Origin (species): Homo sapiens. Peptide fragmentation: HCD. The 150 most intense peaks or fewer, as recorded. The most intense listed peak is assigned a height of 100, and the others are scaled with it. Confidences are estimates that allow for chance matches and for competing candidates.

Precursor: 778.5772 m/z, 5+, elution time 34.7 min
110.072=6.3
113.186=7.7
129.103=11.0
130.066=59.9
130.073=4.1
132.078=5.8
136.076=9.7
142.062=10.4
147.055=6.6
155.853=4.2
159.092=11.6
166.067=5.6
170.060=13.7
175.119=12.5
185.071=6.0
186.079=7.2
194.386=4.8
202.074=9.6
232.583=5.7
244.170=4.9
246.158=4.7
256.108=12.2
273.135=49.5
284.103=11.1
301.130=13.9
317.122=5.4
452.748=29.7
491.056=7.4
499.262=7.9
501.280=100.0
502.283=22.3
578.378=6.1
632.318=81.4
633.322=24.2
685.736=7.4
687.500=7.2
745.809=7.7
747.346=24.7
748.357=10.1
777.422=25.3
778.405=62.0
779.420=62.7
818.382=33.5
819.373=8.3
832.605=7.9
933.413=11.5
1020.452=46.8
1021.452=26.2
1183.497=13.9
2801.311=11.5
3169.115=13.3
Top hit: GVVTTTRVQHASPAGTYAHTVN(deam)RNWYSDADMPASAR (30%) / GVVTTTRVQHASPAGTYAHTVNRN(deam)WYSDADMPASAR (25%) / GVVTTTRVQ(deam)HASPAGTYAHTVNRNWYSDADMPASAR (25%) / GVVTTTRVQHASPAGTYAHTVNRNWYSDADMPASAR as its M+1 isotope (10%)
Peak identities (top candidate): 110.07 is Imm-H, 129.10 is a2, 136.08 is Imm-Y, 159.09 is Imm-W, 175.12 is y1, 246.16 is y2, 273.14 is internal NW-CO, 301.13 is internal NW, 501.28 is y5, 502.28 is y5 M+1, 632.32 is y6, 633.32 is y6 M+1, 747.35 is y7, 818.38 is y8, 933.41 is y9, 1020.45 is y10, 1021.45 is y10 M+1, 1183.50 is y11